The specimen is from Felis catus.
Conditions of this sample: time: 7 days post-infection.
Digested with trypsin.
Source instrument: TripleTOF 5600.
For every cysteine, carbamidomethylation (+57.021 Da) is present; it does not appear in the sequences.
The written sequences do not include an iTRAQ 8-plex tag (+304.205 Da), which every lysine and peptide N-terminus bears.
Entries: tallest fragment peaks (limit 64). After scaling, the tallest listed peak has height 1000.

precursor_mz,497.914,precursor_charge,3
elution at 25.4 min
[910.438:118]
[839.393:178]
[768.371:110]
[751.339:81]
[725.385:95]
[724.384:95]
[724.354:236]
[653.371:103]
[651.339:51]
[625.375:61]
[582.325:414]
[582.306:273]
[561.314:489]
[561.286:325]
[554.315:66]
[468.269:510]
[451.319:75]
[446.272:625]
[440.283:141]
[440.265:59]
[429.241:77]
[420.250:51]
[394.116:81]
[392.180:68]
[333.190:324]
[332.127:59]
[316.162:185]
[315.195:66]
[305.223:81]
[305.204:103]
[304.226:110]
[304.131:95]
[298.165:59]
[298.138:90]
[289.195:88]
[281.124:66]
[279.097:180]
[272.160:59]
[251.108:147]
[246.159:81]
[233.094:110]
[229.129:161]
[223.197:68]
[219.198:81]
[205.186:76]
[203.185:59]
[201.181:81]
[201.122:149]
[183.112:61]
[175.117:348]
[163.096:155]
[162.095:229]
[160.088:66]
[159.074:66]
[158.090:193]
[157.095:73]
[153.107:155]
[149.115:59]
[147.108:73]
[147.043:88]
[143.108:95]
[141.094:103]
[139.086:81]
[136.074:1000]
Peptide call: YNADYDLSAR (prob. 0.99)
Molecular formula: C58[13C]7H98N17[15N]O22
Intensity explained: 54%
Bonds covered: 8 of 9
Measured neutral mass: 1490.720 Da
Annotated peaks:
[910.438:118] y8
[839.393:178] y7
[768.371:110] b4
[751.339:81] ?
[725.385:95] ?
[724.384:95] ?
[724.354:236] y6
[653.371:103] ?
[651.339:51] ?
[625.375:61] ?
[582.325:414] b2
[582.306:273] ?
[561.314:489] ?
[561.286:325] ?
[554.315:66] a2
[468.269:510] b1
[451.319:75] ?
[446.272:625] y4
[440.283:141] a1
[440.265:59] ?
[429.241:77] y4-17
[420.250:51] ?
[394.116:81] ?
[392.180:68] YDL internal
[333.190:324] y3
[332.127:59] ?
[316.162:185] y3-17
[315.195:66] ?
[305.223:81] ?
[305.204:103] ?
[304.226:110] ?
[304.131:95] ?
[298.165:59] ?
[298.138:90] ?
[289.195:88] ?
[281.124:66] ?
[279.097:180] DY internal
[272.160:59] LSA internal
[251.108:147] ?
[246.159:81] y2
[233.094:110] ?
[229.129:161] y2-17
[223.197:68] ?
[219.198:81] ?
[205.186:76] ?
[203.185:59] ?
[201.181:81] ?
[201.122:149] LS internal
[183.112:61] LS-18 internal
[175.117:348] y1
[163.096:155] ?
[162.095:229] ?
[160.088:66] ?
[159.074:66] ?
[158.090:193] y1-17
[157.095:73] ?
[153.107:155] ?
[149.115:59] ?
[147.108:73] ?
[147.043:88] ?
[143.108:95] ?
[141.094:103] ?
[139.086:81] ?
[136.074:1000] imm. Y